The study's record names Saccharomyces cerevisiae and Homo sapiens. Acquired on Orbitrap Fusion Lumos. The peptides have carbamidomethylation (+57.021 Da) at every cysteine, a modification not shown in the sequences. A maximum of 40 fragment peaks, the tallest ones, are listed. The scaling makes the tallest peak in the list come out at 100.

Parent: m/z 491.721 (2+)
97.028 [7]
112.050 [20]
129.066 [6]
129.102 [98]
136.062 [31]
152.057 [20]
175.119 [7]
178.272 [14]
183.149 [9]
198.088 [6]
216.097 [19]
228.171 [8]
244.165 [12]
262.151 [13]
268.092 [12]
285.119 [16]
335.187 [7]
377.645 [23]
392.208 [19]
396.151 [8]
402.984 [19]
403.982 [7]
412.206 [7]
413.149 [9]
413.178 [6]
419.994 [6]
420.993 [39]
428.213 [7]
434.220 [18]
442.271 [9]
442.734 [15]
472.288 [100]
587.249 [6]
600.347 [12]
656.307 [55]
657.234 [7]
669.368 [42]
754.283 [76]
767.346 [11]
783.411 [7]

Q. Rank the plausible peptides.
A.
* TNS[+79.9663]QPLSR 0.99

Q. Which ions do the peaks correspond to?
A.
mz,ion
175.119,y1
198.088,b2-H2O
216.097,b2
262.151,y2
285.119,b3-H3PO4
335.187,y6-H3PO4²⁺
392.208,y7-H3PO4²⁺
413.178,b4-H3PO4
442.734,parent-H3PO4²⁺
472.288,y4
600.347,y5
669.368,y6-H3PO4
767.346,y6
783.411,y7-H3PO4

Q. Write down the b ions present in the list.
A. b2.

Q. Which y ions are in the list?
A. y1, y2, y4, y5 and y6.